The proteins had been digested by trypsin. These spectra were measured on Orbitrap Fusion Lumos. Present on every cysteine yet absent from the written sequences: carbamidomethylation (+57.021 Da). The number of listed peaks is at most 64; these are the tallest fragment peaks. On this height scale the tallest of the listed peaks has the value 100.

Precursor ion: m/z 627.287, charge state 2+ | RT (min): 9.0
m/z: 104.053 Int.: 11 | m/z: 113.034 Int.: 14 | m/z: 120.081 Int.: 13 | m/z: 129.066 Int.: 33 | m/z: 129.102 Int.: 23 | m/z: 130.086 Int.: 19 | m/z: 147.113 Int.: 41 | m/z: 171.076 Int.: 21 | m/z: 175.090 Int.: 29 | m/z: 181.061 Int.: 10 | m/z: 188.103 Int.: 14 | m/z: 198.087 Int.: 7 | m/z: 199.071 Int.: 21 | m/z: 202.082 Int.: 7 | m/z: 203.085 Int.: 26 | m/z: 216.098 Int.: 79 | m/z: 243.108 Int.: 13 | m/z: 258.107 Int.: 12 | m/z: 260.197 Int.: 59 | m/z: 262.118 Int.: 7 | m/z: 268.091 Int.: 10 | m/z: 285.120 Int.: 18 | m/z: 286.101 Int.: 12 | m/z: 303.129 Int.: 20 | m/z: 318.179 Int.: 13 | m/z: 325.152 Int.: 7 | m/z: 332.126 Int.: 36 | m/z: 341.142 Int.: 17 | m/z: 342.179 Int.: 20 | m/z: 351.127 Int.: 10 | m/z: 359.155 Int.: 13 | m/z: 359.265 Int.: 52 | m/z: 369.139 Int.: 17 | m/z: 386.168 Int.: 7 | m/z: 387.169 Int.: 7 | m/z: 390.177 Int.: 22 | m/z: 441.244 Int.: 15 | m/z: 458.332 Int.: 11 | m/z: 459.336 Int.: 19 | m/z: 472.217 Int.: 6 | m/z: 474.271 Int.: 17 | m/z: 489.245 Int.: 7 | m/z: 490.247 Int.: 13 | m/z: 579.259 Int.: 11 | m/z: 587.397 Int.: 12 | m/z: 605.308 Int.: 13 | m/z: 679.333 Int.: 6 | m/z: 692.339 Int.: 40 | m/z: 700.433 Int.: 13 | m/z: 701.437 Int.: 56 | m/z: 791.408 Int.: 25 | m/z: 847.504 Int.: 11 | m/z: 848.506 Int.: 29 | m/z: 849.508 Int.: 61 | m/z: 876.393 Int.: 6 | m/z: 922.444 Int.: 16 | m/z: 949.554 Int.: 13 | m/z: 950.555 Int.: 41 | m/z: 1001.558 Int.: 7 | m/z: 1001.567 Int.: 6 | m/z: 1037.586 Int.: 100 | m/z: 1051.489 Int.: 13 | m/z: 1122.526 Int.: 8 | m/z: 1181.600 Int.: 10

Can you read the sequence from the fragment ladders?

The precursor has m/z 627.287 and charge 2+, which gives a neutral mass of 1252.559 Da.

y fragments, read from the C-terminus, starting with one water and one proton (19.018):
y1 147.113: +128.095 = K
y3 318.179: +171.066 = possibly G + N (order not shown)
y 474.271: +156.092 = possibly R, or G + V (order not shown)
y 605.308: +131.037 = M
y 692.339: +87.031 = S
y 791.408: +99.069 = V
y 922.444: +131.036 = M
y 1051.489: +129.045 = E
y 1122.526: +71.037 = A
Last y -> MH+ (whole peptide): 131.04 = M

Stepping through the b ions from the N-terminus, beginning from a proton (1.007):
b2 203.085: +202.078 = possibly A + M, or D + S, or T + T (order not shown)
b3 332.126: +129.041 = E

These singly charged ions give only part of the sequence: MAEMVSM[156.092 Da][171.066 Da]K.

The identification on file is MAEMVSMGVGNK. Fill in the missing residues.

156.092 = GV (calculated 156.090)
171.066 = GN (calculated 171.064)
The whole peptide comes to 1252.561 Da, against 1252.559 measured.

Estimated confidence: very high, 99%
Peak annotations: 104.05 -> imm M; 129.10 -> y1-H2O; 130.09 -> y1-NH3; 147.11 -> y1; 175.09 -> a2; 203.09 -> b2; 318.18 -> y3; 332.13 -> b3; 474.27 -> y5; 605.31 -> y6; 692.34 -> y7; 791.41 -> y8; 922.44 -> y9; 1051.49 -> y10; 1122.53 -> y11